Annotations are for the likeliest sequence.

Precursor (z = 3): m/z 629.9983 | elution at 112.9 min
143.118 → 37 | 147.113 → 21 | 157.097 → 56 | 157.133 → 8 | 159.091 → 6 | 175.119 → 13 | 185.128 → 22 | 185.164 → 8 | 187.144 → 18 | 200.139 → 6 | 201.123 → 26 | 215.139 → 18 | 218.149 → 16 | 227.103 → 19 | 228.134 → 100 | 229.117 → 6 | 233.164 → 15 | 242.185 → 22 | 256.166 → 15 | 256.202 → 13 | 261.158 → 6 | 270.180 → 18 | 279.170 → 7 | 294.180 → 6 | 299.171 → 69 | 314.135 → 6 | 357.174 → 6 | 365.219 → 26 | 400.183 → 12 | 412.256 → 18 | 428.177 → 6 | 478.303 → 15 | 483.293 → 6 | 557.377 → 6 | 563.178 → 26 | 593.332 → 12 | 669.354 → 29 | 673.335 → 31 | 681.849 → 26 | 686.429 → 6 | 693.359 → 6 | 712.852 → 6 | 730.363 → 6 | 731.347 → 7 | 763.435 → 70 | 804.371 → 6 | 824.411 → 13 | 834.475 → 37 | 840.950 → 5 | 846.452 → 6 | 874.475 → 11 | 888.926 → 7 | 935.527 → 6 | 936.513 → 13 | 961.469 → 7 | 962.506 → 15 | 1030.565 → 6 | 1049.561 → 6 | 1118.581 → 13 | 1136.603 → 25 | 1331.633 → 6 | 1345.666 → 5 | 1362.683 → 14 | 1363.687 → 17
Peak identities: 147.113 y1, 218.149 y2, 365.219 y3, 478.303 y4, 593.332 y5, 763.435 y7, 834.475 y8, 935.527 y9, 1049.561 y10, 1136.603 y11, 1362.683 y13, 681.849 y13^2, 157.097 b1, 228.134 b2, 299.171 b3, 412.256 b4, 201.123 y2-NH3, 1118.581 y11-H2O, 1345.666 y13-NH3, 673.335 y13-NH3^2, 730.363 y14-NH3^2, 200.139 a2, 157.133 int. AL-CO, 185.128 int. AL, 227.103 int. PE, 229.117 int. LD, 233.164 int. IF-CO, 256.166 int. AAL, 261.158 int. IF, 314.135 int. PES, 357.174 int. AGLD, 428.177 int. NPES, 1363.687 y13 13C
Putative IDs: {"(carb)-LAALNPESNTAGLDIFAK": 0.99}
Monoisotopic mass: 1886.9738 Da
Protein: Chloride intracellular channel protein 1 (CLIC1, O00299)
Position in protein: 96-113
Species: Homo sapiens
Measured neutral mass: 1886.973 Da

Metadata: The specimen is from Homo sapiens. Conditions of this sample: strain: NB4; material: cells; medium: RPMI-1640; method: label-free nanoLC-MS/MS, Q Exactive, Top10 HCD. enzyme=trypsin. Note that fragmentation was by HCD.